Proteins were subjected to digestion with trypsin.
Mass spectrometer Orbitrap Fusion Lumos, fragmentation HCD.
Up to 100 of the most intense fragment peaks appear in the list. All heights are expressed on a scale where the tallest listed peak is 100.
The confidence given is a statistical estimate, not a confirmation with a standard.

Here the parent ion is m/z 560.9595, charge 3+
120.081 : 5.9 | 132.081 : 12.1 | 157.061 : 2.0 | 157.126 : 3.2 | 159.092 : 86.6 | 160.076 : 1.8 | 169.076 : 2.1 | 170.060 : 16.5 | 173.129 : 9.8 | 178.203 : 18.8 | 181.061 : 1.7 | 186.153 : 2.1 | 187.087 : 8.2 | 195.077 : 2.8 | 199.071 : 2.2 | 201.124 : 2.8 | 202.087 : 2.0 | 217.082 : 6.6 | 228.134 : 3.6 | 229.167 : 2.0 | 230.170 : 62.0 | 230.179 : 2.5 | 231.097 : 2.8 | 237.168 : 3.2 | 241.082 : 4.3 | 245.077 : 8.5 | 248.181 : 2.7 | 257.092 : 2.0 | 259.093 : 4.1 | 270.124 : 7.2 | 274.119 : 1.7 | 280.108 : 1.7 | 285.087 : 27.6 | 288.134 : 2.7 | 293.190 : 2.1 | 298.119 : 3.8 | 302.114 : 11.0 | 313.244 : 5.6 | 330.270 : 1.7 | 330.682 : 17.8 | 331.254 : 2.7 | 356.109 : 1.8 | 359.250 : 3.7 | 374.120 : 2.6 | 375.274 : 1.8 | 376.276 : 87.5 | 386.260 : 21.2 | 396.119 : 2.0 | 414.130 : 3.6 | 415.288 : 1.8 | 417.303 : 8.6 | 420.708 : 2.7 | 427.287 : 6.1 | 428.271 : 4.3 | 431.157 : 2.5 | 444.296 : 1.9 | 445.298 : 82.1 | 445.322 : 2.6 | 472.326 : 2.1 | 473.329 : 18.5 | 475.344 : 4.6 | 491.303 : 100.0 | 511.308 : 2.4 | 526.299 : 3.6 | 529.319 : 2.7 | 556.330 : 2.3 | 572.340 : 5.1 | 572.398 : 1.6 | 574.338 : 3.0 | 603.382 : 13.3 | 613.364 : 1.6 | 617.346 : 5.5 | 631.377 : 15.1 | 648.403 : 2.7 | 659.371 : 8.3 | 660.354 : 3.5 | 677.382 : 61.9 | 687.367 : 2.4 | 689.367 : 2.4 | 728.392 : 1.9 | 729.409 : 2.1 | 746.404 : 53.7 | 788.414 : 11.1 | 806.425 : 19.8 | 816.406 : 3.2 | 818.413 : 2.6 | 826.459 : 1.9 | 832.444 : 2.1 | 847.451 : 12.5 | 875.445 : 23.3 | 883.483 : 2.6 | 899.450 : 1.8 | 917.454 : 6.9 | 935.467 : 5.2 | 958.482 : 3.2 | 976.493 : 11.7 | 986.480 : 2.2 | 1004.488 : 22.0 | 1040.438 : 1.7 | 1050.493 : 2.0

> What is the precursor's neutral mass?
Result 1679.857 Da; calc: (m/z − 1.00728) × 3.

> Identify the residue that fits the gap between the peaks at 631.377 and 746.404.
gap=115.027; residue=aspartate (D); residue mass=115.027

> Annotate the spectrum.
- 159.092: imm(W)
- 217.082: int DE-CO
- 230.170: cleaved tag
- 231.097: int EE-CO
- 241.082: int EE-H2O
- 245.077: int DE
- 259.093: int EE
- 274.119: int WD-CO
- 302.114: int WD
- 330.682: y3-NH3²⁺
- 356.109: int DEE-H2O
- 359.250: y1-NH3
- 374.120: int DEE
- 376.276: y1
- 417.303: a2
- 427.287: b2-H2O
- 428.271: b2-NH3
- 431.157: int WDE
- 445.298: b2
- 491.303: y2
- 603.382: a3
- 613.364: b3-H2O
- 631.377: b3
- 659.371: y3-H2O
- 660.354: y3-NH3
- 677.382: y3
- 728.392: b4-H2O
- 746.404: b4
- 788.414: y4-H2O
- 806.425: y4
- 847.451: a5
- 875.445: b5
- 917.454: y5-H2O
- 935.467: y5
- 976.493: a6
- 986.480: b6-H2O
- 1004.488: b6
- 1050.493: y6

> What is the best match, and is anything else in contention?
1. SK[TMT6plex]WDEEWDK[TMT6plex], 0.99